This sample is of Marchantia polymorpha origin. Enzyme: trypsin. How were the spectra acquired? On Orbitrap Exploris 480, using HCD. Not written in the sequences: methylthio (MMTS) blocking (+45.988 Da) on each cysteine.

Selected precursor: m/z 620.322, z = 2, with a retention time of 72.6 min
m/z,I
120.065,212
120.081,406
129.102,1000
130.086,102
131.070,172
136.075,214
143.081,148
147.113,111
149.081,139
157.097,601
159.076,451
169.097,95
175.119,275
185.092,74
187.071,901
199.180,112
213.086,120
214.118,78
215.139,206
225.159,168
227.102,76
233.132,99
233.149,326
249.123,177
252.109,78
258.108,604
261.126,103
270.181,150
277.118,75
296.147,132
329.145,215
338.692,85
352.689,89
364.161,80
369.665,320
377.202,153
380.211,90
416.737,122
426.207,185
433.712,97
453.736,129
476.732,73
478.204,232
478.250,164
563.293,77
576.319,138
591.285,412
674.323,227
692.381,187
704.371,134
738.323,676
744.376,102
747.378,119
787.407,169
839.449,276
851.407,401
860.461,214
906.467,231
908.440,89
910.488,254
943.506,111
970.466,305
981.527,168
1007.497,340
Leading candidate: GVLPEHNLM[Oxidation]LT
Est. probability: 90%
Not ruled out: none
Molecular formula: C54H90N14O17S
Theoretical neutral mass: 1238.6329 Da
Bonds covered: 7 of 10
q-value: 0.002
From protein: QLQ domain-containing protein (Mp_6g01160, A0AAF6BMA9)
Location: 212-222
Termini: one end was not made by the enzyme
Assigned peaks:
- y1+, 120.065
- a2+, 129.102
- b2+, 157.097
- y2-H2O+, 215.139
- y2+, 233.149
- b3+, 270.181
- internal PEH, 364.161
- y8-H2O++, 476.732
- internal PEHN, 478.204
- internal PEHNL, 591.285
- internal PEHNLM[Oxidation], 738.323
- y6+, 744.376
- b7+, 747.378
- b8+, 860.461
- y8-CH4SO+, 906.467
- y8+, 970.466
- b9+, 1007.497